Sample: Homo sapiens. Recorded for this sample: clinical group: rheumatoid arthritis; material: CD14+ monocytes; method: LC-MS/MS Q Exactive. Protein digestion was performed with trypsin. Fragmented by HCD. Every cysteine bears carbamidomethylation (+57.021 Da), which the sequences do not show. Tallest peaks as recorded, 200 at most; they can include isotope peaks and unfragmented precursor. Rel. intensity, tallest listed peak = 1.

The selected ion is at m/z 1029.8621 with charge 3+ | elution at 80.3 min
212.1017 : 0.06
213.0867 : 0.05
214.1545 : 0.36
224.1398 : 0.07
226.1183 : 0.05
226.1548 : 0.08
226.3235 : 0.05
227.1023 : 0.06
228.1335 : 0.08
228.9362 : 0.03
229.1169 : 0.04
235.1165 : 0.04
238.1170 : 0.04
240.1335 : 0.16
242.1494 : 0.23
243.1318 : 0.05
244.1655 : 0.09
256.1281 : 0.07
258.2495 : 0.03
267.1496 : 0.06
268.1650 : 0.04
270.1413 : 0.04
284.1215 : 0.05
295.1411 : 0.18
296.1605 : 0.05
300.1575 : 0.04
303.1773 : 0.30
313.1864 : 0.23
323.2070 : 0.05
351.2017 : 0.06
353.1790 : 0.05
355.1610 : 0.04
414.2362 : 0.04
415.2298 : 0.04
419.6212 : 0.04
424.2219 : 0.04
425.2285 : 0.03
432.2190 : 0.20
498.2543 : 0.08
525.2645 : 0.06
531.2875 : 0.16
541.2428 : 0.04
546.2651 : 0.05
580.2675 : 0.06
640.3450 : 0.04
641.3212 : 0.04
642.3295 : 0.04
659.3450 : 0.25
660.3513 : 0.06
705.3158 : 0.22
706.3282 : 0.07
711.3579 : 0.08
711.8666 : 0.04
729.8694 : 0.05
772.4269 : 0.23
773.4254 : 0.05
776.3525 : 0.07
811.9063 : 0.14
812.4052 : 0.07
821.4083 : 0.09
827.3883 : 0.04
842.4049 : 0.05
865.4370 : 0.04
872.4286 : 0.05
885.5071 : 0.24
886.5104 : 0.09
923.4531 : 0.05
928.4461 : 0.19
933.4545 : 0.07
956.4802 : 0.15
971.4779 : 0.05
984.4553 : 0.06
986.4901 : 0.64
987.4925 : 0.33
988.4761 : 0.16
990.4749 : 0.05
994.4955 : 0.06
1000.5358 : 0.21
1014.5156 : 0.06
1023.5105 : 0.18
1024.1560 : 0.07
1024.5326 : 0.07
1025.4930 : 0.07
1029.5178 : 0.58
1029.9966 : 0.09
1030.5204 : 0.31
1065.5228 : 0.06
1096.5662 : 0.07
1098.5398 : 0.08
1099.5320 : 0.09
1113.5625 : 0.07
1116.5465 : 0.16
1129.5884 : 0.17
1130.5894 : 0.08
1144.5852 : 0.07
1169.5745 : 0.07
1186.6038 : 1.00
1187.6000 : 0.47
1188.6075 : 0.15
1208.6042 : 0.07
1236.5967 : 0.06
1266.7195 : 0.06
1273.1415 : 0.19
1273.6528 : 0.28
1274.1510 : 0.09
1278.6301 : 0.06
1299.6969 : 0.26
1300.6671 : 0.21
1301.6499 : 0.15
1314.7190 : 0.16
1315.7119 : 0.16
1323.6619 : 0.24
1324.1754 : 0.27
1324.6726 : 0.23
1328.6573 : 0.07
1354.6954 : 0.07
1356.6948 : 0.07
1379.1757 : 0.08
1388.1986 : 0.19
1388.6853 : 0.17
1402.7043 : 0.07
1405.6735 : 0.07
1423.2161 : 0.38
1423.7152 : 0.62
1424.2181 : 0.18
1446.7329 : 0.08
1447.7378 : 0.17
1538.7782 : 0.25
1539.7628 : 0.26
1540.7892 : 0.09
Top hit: QLAQTGSLGRTPETAEFLGEDLLQVEQR via the M+1 peak
Certainty: 90%
Mods: none
Chemical formula: C132H216N38O47
Monoisotopic mass: 3085.5680 Da
Explained intensity: 48%
Bonds covered: 16 of 27
Protein: SH3 domain-binding protein 1 (SH3BP1, Q9Y3L3)
Organism: Homo sapiens
Fragment assignments:
y10: 1186.6038
y26++ isotope: 1423.7152
y10 isotope: 1187.6000
y26++: 1423.2161
a2: 214.1545
y2: 303.1773
y23++ isotope: 1273.6528
y11: 1299.6969
y5: 659.3450
y7: 885.5071
y24++: 1323.6619
y6: 772.4269
b3: 313.1864
b2: 242.1494
y8: 1000.5358
y3: 432.2190
y23++: 1273.1415
y26++ 2nd isotope: 1424.2181
p-H2O+++: 1023.5105
b27-H2O++: 1447.7378
y9: 1129.5884
y4: 531.2875
y10 2nd isotope: 1188.6075
b16-H2O++: 811.9063
y23++ 2nd isotope: 1274.1510
y7 isotope: 886.5104
y12: 1446.7329
y25-NH3++: 1379.1757
y9 isotope: 1130.5894
int QV: 228.1335
b11-NH3: 1096.5662
b2-H2O: 224.1398
y20++: 1144.5852
b16-H2O++ isotope: 812.4052
y10-NH3: 1169.5745
b24++: 1278.6301
int PE: 227.1023
y5 isotope: 660.3513
b5-NH3: 525.2645
y6 isotope: 773.4254
b3-NH3: 296.1605
b4-NH3: 424.2219
int LAQT: 414.2362
y15-H2O++: 865.4370
int DL: 229.1169